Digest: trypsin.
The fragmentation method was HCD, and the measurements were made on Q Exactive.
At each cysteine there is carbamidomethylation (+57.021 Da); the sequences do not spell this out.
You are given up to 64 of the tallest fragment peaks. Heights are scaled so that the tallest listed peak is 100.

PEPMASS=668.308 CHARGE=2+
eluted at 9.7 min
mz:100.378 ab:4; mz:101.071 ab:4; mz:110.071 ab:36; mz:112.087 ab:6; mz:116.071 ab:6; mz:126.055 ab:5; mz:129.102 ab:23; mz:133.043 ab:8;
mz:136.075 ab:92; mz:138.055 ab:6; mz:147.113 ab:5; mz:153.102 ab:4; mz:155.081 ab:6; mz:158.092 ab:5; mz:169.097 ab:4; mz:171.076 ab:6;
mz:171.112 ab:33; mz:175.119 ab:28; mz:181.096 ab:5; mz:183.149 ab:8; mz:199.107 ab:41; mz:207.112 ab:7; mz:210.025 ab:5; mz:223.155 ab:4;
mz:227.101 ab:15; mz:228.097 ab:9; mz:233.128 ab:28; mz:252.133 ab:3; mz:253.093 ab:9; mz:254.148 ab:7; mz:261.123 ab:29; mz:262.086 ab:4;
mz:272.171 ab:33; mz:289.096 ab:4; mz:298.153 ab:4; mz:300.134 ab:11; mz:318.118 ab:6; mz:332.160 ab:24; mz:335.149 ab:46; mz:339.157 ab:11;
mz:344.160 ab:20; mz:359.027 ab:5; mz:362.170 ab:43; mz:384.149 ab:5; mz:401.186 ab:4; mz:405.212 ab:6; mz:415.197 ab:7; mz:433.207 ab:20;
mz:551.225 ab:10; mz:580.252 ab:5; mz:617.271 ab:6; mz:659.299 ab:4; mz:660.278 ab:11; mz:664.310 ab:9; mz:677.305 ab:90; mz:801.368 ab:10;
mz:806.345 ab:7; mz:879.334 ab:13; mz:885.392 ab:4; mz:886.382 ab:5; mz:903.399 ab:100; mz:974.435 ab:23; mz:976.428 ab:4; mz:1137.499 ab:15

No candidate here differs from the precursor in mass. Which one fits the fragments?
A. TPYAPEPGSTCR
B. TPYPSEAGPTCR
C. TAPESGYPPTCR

(A)

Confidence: 99%
Peak identities: 112.087 -> immonium R-NH3, 133.043 -> immonium C(cam), 136.075 -> immonium Y, 155.081 -> internal-PG, 158.092 -> y1-NH3, 169.097 -> internal-AP, 171.112 -> a2, 175.119 -> y1, 181.096 -> b2-H2O, 199.107 -> b2, 227.101 -> internal-PE, 233.128 -> internal-PY-CO, 261.123 -> internal-PY, 262.086 -> internal-TC, 332.160 -> internal-PYA, 335.149 -> y2, 339.157 -> y6^2+, 344.160 -> b3-H2O, 362.170 -> b3, 405.212 -> a4, 415.197 -> b4-H2O, 433.207 -> b4, 580.252 -> y5, 659.299 -> b6, 660.278 -> y6-NH3, 677.305 -> y6, 806.345 -> y7, 885.392 -> y8-H2O, 903.399 -> y8, 974.435 -> y9, 1137.499 -> y10